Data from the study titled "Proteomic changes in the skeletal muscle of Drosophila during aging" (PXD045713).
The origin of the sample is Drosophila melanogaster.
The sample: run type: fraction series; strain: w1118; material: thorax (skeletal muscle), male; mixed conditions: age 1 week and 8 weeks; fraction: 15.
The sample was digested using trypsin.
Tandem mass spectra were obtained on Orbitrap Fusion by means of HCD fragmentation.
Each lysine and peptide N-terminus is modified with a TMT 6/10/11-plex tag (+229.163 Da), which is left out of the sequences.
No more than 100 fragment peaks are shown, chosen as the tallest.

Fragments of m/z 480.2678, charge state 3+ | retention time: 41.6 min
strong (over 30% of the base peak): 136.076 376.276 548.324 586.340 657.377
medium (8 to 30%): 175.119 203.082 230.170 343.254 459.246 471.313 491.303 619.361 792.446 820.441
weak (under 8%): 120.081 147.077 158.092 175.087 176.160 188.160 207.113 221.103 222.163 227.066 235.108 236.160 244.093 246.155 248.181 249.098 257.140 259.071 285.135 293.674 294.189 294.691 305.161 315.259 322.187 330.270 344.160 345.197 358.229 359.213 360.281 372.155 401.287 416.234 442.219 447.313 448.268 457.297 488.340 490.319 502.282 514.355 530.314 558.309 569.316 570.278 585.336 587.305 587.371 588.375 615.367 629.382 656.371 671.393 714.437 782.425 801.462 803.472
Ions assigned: 586.340 b3, 657.377 b4, 136.076 Imm-Y, 548.324 y3, 376.276 y1, 619.361 y4, 230.170 cleaved tag, 820.441 b5, 491.303 y2, 343.254 b1, 471.313 b2, 792.446 a5, 629.382 a4, 315.259 a1, 207.113 int(AY-CO), 782.425 y5, 235.108 int(AY), 244.093 int(QD), 246.155 y2++, 530.314 y3-H2O, 569.316 b3-NH3
Ranking:
1. LQDAYAGDK | high, 99%
PTMs: only the fixed ones
Elemental formula: C58[13C]8H105N13[15N]2O20
Share of listed intensity explained: 75%
Backbone bonds with an ion: 8 of 8
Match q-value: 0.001
Order not shown by the fragments: none